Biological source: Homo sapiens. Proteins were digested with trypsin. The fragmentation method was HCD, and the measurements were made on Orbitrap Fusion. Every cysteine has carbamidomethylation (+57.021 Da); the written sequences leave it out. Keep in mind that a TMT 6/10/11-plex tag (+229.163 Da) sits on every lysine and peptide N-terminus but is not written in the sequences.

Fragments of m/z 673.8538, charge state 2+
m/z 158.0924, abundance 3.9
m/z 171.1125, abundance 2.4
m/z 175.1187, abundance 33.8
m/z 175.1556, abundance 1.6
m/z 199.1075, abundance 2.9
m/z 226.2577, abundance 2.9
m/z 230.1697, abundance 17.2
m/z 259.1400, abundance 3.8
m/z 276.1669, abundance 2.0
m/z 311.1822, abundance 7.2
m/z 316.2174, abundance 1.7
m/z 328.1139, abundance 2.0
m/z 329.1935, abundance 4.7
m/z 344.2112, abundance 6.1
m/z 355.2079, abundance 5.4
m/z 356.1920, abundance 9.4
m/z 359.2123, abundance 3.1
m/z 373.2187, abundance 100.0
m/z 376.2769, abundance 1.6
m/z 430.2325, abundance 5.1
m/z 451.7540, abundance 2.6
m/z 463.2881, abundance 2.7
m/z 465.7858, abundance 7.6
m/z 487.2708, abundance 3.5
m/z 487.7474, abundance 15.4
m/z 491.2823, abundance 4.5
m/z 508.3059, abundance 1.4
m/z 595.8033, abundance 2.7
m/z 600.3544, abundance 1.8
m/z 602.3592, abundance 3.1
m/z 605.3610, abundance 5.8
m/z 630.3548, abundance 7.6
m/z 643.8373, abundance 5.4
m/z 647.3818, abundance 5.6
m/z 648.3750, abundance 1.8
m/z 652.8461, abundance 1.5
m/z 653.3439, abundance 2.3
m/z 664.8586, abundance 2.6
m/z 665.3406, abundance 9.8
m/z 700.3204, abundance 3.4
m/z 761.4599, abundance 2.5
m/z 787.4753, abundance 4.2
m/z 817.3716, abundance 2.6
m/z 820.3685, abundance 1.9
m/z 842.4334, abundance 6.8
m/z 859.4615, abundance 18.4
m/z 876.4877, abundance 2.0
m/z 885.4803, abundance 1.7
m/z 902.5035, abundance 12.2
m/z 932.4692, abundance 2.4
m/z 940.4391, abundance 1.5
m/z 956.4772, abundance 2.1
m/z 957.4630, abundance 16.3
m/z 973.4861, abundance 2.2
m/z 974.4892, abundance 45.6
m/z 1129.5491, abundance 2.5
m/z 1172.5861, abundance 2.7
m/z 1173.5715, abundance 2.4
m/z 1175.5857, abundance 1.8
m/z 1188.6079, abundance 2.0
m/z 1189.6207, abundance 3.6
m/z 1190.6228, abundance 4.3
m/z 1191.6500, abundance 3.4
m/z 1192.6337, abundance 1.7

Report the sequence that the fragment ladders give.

From precursor m/z 673.8538 and charge 2+, the neutral mass comes to 1345.693 Da.

y series (read from the C-terminus; start 19.018, water plus a proton):
y1 175.1187: +156.1009 = R
y2 276.1669: +101.0482 = T
y3 373.2187: +97.0518 = P
y? 700.3204: +327.1017 = residues left unassigned
From the last y ion to the intact peptide (MH+): 646.38 = residues left unassigned

b series, N-terminal end first, starting from the mass of a proton (1.007):
b1 344.2112: +343.2039 = N with the terminal +229.16
b2 491.2823: +147.0711 = F
b3 647.3818: +156.0995 = R
b5 859.4615: +212.0797 = a gap that fits D + P (order open)
b6 974.4892: +115.0277 = D
b8 1172.5861: +198.0969 = a gap that fits P + T (order open)
Mass difference, last b ion to MH+ minus H2O: 156.10 = R

What the steps support is NFR<212.0797>DPTR; they leave the rest open.

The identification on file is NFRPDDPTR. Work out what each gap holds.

The gap of 212.0797 is PD, calculated 212.080.
Whole peptide: calculated 1345.694 Da, measured 1345.693.

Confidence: 99%
Peaks accounted for: 373.22: y3; 974.49: b6; 175.12: y1; 859.46: b5; 230.17: whole tag; 957.46: b6-17; 487.75: b6^2; 665.34: precursor-17^2; 356.19: y3-17; 630.35: b3-17; 842.43: b5-17; 344.21: b1; 647.38: b3; 355.21: y3-18; 430.23: b5^2; 491.28: b2; 158.09: y1-17; 259.14: y2-17; 700.32: y6; 199.11: PT internal; 463.29: a2; 1172.59: b8; 171.11: PT-28 internal; 956.48: b6-18; 276.17: y2; 328.11: PDD internal; 316.22: a1